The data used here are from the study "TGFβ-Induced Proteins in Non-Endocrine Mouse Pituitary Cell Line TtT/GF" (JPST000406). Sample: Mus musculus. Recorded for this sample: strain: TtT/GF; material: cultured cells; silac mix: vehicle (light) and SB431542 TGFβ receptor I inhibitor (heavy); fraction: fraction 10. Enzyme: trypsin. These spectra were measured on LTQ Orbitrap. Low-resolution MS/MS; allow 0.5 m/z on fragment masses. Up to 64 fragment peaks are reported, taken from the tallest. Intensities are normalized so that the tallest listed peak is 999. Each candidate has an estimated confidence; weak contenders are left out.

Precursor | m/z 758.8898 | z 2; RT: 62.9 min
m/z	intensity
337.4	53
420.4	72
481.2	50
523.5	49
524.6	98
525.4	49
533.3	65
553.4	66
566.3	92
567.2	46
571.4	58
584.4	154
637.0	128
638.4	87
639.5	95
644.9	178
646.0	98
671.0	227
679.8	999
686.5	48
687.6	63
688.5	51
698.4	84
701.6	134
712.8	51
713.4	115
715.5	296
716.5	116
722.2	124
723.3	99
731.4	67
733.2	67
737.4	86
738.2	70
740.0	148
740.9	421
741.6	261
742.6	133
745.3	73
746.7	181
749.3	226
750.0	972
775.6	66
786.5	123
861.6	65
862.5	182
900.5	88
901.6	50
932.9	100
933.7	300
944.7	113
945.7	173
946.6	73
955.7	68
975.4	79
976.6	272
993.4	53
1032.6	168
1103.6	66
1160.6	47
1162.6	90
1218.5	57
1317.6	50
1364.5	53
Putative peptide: QAVDQISSGFFSPK[Label:13C(6)]
Conf.: 99%
Not ruled out: none
Molecular formula: C62[13C]6H103N17O22
Calculated monoisotopic mass: 1515.7665 Da
Mass error: -0.9 ppm
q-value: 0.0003
Protein match: Glycogen phosphorylase, brain form (Pygb, Q8CI94)
Location: 741-754
Neutral mass: 1515.765 Da
Labelled peaks: 337.4: y3; 638.4: b6-NH3; 750.0: precursor-H2O++; 862.5: y8; 975.4: y9; 1103.6: y10; 1162.6: b11-H2O; 1218.5: y11; 1317.6: y12; 1364.5: b13